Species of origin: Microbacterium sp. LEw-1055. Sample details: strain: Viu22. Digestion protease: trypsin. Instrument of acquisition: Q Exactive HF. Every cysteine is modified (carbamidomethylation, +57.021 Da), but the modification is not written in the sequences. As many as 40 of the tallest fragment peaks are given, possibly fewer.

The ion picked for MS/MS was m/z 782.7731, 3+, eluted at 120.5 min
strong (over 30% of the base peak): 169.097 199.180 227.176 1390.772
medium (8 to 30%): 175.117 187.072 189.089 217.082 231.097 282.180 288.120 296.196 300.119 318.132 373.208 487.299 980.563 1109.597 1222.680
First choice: LLSETEGIIPAIETAHALAGALR
P(correct): 90%
PTMs: none; Formula: C104H176N28O33; Calculated mass: 2345.2955 Da; Mass error: +0.9 ppm; Order not shown by the fragments: S3-I9, P10-A11, T14-L18, A19-L22
Fragment matches: int(PA) = 169.097, y1 = 175.117, int(EG) = 187.072, a2 = 199.180, int(SE) = 217.082, b2 = 227.176, int(ET) = 231.097, int(IPA) = 282.180, int(TEG) = 288.120, b3-H2O = 296.196, y5 = 487.299, y10 = 980.563, y11 = 1109.597, y12 = 1222.680, y14 = 1390.772